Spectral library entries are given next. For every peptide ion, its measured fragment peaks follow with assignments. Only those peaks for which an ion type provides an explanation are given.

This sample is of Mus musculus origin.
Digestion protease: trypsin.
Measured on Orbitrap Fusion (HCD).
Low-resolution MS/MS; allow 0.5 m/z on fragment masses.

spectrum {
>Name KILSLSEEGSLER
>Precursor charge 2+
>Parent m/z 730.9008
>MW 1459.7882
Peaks
175.2/281 <y1>
214.2/103 <a2>
225.2/112 <b2-17>
242.1/193 <b2>
327.2/145 <a3>
337.3/96 <b3-18>
355.3/227 <b3>
356.1/57 <b3 M+1>
527.4/132 <a5>
537.5/83 <b5-18>
555.4/109 <b5>
561.3/108 <y5>
690.4/104 <y6>
721.9/206 <prec-18^2>
819.4/169 <y7>
888.3/91 <y8-18>
906.4/634 <y8>
907.3/295 <y8 M+1>
1019.6/278 <y9>
1020.6/97 <y9 M+1>
1088.6/98 <y10-18>
1106.5/632 <y10>
1107.6/333 <y10 M+1>
1157.5/28 <b11>
1201.7/34 <y11-18>
1202.7/44 <y11-17>
1219.6/1000 <y11>
1220.6/529 <y11 M+1>
1314.7/18 <y12-18>
1332.8/205 <y12>
1333.7/163 <y12 M+1>
}
Confidence in the match: near certain

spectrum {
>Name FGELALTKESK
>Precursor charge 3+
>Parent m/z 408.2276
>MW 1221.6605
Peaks
120.2/1000 <Imm-F>
129.1/233 <y1-18>
187.1/258 <b2-18>
205.1/97 <b2>
234.1/184 <y2>
246.2/362 <y4^2>
345.1/106 <y3-18>
388.8/142 <y7^2>
445.4/210 <y8^2>
474.3/137 <y4-17>
491.3/118 <y4>
538.5/272 <y10^2>
592.3/260 <y5>
593.3/92 <y5 M+1>
705.4/264 <y6>
706.4/108 <y6 M+1>
776.5/329 <y7>
777.4/116 <y7 M+1>
842.4/35 <b8-18>
889.5/95 <y8>
890.5/43 <y8 M+1>
}
Confidence in the match: near certain

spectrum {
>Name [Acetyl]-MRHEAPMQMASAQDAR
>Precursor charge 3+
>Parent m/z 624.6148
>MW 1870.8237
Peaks
246.1/344 <y2>
298.6/111 <b4^2>
330.2/168 <b2>
334.2/341 <b5^2>
382.6/399 <b6^2>
489.1/184 <y9^2 or y4>
512.3/1000 <b8^2>
577.6/190 <b9^2>
596.4/261 <b4>
618.8/296 <prec-18^3>
647.3/692 <y6>
667.4/509 <b5>
718.3/484 <y7>
719.3/163 <y7 M+1>
849.3/417 <y8 or b15^2>
895.3/226 <b7>
960.4/86 <y9-17>
977.4/100 <y9>
1023.5/109 <b8>
1108.5/52 <y10>
}
Confidence in the match: near certain

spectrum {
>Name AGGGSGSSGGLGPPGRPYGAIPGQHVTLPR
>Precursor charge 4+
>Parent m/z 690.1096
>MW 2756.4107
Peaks
129.1/92 <b2>
186.1/60 <b3>
243.1/73 <b4>
255.1/53 <y2-17>
272.2/61 <y2>
312.2/86 <b5-18>
330.1/57 <b5>
361.7/150 <y6^2>
369.1/60 <b6-18>
385.3/52 <y3>
456.2/68 <b7-18>
486.4/191 <y4>
487.3/46 <y4 M+1>
502.9/1000 <y9^2>
559.4/59 <y10^2>
585.4/194 <y5>
586.4/53 <y5 M+1>
638.5/319 <y18^3>
657.4/459 <y19^3 or b10-18>
686.0/123 <prec-18^4>
714.3/174 <y21^3>
733.1/271 <y22^3>
762.1/181 <y23^3>
791.5/175 <y24^3>
810.4/204 <y25^3>
812.0/42 <b20-18^2>
908.6/169 <y17^2>
957.3/392 <y18^2>
985.7/572 <y19^2>
1004.6/472 <y9>
1005.6/208 <y9 M+1>
1042.2/56 <y20^2>
1070.8/78 <y21^2>
1099.3/74 <y22^2>
1142.8/43 <y23^2>
1252.7/13 <b16>
1505.8/13 <y14>
}
Confidence in the match: near certain